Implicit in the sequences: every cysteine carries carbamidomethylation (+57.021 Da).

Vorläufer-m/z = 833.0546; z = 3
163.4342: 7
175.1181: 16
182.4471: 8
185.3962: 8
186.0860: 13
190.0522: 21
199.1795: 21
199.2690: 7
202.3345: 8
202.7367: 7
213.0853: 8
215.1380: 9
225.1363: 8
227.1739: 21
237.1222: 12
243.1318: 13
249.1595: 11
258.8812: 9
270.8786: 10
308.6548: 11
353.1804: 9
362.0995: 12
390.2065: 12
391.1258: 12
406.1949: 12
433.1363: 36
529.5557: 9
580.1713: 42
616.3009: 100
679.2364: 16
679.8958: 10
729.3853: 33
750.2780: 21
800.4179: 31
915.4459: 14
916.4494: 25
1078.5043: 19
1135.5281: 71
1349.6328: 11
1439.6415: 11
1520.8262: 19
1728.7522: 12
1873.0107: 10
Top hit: (ac)-M(ox)DGAM(ox)VAGDLLTLGYDALPEGASR
Certainty: almost certain
Precursor mass error: -3.7 ppm
Bond coverage: 14 of 23
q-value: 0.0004
Protein's organism: Mus musculus
Measured neutral mass: 2496.142 Da
Ion assignments: 175.1181 is y1, 190.0522 is b1, 199.1795 is internal LL-28, 215.1380 is internal LT, 227.1739 is internal LL, 308.6548 is y6^2, 362.0995 is b3, 390.2065 is y4, 391.1258 is internal DGAM(ox), 433.1363 is b4, 580.1713 is b5, 616.3009 is y6, 679.2364 is b6, 729.3853 is y7, 750.2780 is b7, 800.4179 is y8, 915.4459 is y9, 1078.5043 is y10, 1135.5281 is y11

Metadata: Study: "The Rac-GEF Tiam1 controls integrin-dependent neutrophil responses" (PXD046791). Material from Mus musculus was analysed. Protein cleavage by trypsin. The fragmentation method was HCD, and the measurements were made on Orbitrap Fusion Lumos.